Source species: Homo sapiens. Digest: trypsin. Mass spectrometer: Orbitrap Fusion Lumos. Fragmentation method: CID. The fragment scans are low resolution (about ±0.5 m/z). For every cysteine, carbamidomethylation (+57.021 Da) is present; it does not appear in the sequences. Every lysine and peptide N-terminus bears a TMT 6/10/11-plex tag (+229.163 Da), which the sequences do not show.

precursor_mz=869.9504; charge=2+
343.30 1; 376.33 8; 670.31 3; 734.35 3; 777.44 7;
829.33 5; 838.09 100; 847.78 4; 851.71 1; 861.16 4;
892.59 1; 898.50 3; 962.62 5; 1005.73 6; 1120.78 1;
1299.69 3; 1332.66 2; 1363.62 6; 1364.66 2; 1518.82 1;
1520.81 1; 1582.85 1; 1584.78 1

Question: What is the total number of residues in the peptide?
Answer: Its length is 11 residues.

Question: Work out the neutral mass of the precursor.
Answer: Multiplying (m/z − 1.00728) by 2 gives a neutral mass of 1737.886 Da.

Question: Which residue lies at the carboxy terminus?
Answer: Lysine (K).

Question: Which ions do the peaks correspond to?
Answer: y1 +K at 376.33, y5 at 777.44, y7 +LD at 1005.73, b1 +I at 343.30, b4 +M[Oxidation]ED at 734.35, b5 +L at 847.78, b6 +D at 962.62, b10 at 1363.62, b5-H2O at 829.33, precursor-H2O^2+ at 861.16, b10 M+1 at 1364.66

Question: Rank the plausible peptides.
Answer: IM[Oxidation]EDLDTNADK (firm)

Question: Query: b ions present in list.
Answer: b1, b4, b5, b6 and b10.

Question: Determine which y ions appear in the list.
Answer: y1, y5 and y7.